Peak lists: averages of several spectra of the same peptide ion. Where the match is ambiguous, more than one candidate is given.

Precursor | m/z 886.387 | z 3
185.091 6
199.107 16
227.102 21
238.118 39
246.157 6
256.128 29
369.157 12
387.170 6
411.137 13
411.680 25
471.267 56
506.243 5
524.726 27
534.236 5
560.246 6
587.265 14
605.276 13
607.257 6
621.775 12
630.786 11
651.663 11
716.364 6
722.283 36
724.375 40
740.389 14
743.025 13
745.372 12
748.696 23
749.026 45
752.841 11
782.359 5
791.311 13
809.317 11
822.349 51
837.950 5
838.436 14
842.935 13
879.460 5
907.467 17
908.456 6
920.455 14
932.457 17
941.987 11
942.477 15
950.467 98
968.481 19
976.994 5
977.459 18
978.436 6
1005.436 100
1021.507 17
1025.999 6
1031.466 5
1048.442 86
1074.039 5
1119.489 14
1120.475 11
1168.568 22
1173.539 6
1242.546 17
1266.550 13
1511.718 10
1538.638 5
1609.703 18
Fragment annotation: y2 +AR = 246.157, y5 +PGA = 471.267, y8 +PSS[+79.9663] = 822.349, y8²⁺ = 411.680, y10 +PE = 1048.442, y10²⁺ = 524.726, y11 +A = 1119.489, y11²⁺ = 560.246, y12 +F = 1266.550, b3 +SRS[+79.9663] = 411.137, b5 +PV = 607.257, b6 +D = 722.283, b7 +S = 809.317, b9 +PV = 1005.436, b11 +PA = 1173.539, b11²⁺ = 587.265, b12²⁺ +S = 630.786, b15 +MFA = 1609.703, y8-H3PO4 = 724.375, y10-H3PO4 = 950.467, y11-H3PO4 = 1021.507, y12-H3PO4 = 1168.568, b7-H2O = 791.311, b9-H3PO4 = 907.467, b12-H2O = 1242.546, b12-H2O²⁺ = 621.775, b15-H3PO4 = 1511.718, internal-SP = 185.091, internal-PE-CO = 199.107, internal-PE = 227.102, internal-PAS-H2O = 238.118, internal-PAS = 256.128, internal-PASM = 387.170, internal-PASMF = 534.236, internal-PASMFA = 605.276, b9-H3PO4+i = 908.456, y11+i = 1120.475
Candidate peptides:
- SRS[+79.9663]PVDSPVPASMFAPEPSS[+79.9663]PGAAR (0.80)
- SRS[+79.9663]PVDSPVPASMFAPEPS[+79.9663]SPGAAR (0.10)
- S[+79.9663]RSPVDSPVPASMFAPEPSS[+79.9663]PGAAR (0.10)
Protein: GTP-binding protein 1 (Gtpbp1, O08582); Position in protein: 6-30; Species: Mus musculus

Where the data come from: Origin (species): Mus musculus. Ions fragmented via HCD.